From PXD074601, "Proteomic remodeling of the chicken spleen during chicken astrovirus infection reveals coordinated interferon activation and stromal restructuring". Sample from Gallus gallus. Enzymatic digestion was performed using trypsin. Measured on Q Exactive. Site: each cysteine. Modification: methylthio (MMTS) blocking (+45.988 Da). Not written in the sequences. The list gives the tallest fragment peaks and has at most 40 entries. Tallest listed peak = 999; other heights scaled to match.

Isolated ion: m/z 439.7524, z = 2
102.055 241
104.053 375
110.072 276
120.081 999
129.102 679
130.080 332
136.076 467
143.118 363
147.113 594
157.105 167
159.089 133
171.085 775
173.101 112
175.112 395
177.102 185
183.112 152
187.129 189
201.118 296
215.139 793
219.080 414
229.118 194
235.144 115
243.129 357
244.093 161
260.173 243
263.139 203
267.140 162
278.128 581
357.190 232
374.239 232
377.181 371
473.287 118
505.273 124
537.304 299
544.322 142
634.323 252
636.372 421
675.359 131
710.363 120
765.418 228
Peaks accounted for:
102.055: imm. E
129.102: y1-18
136.076: imm. Y
147.113: y1
215.139: a2
243.129: b2
374.239: y3
377.181: int VYN
505.273: b4
537.304: y4
636.372: y5
765.418: y6
Match: LEVYNIK
Est. probability: 99%
Also possible: n/a
PTMs: none
Chemical formula: C41H67N9O12
Calculated monoisotopic mass: 877.4909 Da
Precursor mass error: -0.8 ppm
Explained intensity: 38%
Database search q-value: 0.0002
Observed mass: 877.490 Da